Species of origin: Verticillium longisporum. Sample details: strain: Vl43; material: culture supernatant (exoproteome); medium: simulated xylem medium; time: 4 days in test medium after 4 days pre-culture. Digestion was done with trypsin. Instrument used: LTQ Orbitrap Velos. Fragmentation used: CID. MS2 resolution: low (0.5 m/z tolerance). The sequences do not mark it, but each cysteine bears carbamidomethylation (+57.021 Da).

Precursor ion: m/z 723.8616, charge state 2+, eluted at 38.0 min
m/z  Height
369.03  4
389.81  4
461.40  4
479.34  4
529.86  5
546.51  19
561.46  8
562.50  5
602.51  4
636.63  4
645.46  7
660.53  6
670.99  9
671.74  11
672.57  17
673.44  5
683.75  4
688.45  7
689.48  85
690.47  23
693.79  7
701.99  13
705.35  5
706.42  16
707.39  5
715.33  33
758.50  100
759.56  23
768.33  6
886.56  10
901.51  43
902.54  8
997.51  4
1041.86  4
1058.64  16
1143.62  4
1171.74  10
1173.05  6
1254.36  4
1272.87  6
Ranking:
- [-17.0265]-QFMRPDQATLTR [0.99]
Modified residues: cyclisation to pyroglutamate on the N-terminus
Calculated mass: 1445.7085 Da
Error: +0.1 ppm
Bond coverage: 7 of 11
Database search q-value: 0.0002
Residues whose order the peaks leave open: Q1-R4, P5-D6
Explained peaks: 479.34: b8++; 546.51: b4+; 561.46: y5+; 672.57: y6-NH3+; 673.44: y6-NH3+ isotope; 689.48: y6+; 690.47: y6+ isotope; 715.33: prec-H2O++; 758.50: b6+; 759.56: b6+ isotope; 886.56: b7+; 901.51: y8+; 902.54: y8+ isotope; 1058.64: b9+; 1171.74: b10+; 1272.87: b11+